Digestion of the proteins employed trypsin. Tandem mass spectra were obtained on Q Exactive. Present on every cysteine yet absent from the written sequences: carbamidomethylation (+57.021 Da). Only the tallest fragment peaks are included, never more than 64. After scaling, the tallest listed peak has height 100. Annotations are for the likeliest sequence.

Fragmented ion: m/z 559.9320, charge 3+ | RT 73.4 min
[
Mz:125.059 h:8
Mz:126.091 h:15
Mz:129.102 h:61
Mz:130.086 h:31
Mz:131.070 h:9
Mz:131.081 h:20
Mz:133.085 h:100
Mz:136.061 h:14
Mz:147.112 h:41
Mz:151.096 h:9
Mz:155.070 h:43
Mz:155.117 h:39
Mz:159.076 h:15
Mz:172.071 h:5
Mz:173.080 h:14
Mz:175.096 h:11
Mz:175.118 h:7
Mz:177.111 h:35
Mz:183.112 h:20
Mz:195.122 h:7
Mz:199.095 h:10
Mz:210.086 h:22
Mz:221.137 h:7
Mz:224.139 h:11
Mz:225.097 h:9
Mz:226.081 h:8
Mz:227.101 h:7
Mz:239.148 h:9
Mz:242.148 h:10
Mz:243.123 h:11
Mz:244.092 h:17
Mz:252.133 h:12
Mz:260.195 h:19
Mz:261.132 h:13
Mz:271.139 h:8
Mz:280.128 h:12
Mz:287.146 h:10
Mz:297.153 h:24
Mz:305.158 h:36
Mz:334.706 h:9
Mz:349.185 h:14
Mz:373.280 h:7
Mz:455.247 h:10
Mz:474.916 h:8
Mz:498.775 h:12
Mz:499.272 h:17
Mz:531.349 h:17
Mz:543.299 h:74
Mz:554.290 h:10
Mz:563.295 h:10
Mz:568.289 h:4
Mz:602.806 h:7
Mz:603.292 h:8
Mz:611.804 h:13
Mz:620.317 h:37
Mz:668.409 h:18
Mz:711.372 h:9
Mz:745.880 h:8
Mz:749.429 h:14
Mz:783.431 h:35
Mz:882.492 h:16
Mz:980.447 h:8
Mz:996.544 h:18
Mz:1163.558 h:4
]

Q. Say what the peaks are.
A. y1 +K at 147.112, y2 +L at 260.195, y3 +L at 373.280, y5 +SA at 531.349, y6 +H at 668.409, y6²⁺ at 334.706, y7 +D at 783.431, y8 +V at 882.492, y9 +N at 996.544, y9²⁺ at 498.775, y10²⁺ +E at 563.295, y11²⁺ +N at 620.317, b2 +AS at 159.076, y1-H2O at 129.102, y1-NH3 at 130.086, y10-H2O²⁺ at 554.290, y11-NH3²⁺ at 611.804, y13-H3PO4²⁺ at 711.372, a2 at 131.081

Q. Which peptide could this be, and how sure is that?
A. ASS[Phospho]LNENVDHSALLK, probability 0.95

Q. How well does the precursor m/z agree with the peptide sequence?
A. The theoretical m/z is 559.9330, which gives an error of -1.7 ppm.

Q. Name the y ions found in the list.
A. y1, y2, y3, y5, y6, y7, y8, y9, y10 and y11.

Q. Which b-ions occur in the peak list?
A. b2.

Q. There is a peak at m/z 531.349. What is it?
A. For m/z 531.349, the assignment is y5: the last 5 residues (SALLK), charge 1+.